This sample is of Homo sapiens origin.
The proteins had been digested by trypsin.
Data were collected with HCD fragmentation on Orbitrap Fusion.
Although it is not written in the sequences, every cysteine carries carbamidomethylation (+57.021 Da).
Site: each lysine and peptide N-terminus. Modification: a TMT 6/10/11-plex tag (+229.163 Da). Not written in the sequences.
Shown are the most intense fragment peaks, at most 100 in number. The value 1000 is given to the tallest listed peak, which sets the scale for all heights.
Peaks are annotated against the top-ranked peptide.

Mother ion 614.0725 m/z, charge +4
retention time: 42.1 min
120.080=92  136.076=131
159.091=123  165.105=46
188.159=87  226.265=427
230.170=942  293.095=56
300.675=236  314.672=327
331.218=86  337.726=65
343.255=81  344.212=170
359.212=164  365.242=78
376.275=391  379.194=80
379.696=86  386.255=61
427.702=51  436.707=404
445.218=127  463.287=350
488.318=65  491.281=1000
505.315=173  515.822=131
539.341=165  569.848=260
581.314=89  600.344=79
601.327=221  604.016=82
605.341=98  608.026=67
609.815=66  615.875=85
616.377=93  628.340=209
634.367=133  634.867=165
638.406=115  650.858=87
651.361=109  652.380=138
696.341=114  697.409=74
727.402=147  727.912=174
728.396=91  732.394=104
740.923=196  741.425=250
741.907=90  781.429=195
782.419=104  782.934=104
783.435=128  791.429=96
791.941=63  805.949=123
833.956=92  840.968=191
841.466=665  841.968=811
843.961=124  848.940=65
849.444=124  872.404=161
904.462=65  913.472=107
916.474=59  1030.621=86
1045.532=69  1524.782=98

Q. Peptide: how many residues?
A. Its length is 14 residues.

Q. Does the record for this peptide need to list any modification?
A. No, none.

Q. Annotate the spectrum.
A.
120.080	immonium F
159.091	immonium W
230.170	tag ion
314.672	b4++
344.212	b2
376.275	y1
379.194	b5++
427.702	b6-H2O++
436.707	b6++
463.287	a3
491.281	b3
505.315	y2
569.848	y5++
600.344	a4
609.815	prec-NH3++++
628.340	b4
634.367	y6++
634.867	y6++ 13C
652.380	y3
727.402	y7++
781.429	y4
782.419	y8-H2O++
782.934	y8-NH3++
783.435	y8-NH3++ 13C
791.429	y8++
848.940	y9++
849.444	y9++ 13C
872.404	b6
904.462	y10-H2O++
913.472	y10++

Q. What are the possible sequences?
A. GGFHEDQWEKEFEK - almost certain

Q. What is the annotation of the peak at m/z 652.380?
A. m/z 652.380 = y3; the last 3 residues (FEK), charge 1+.

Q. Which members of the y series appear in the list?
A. y1, y2, y3, y4, y5, y6, y7, y8, y9 and y10.

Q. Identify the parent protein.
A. Tetratricopeptide repeat protein 4 (TTC4, O95801), residues 28 to 41.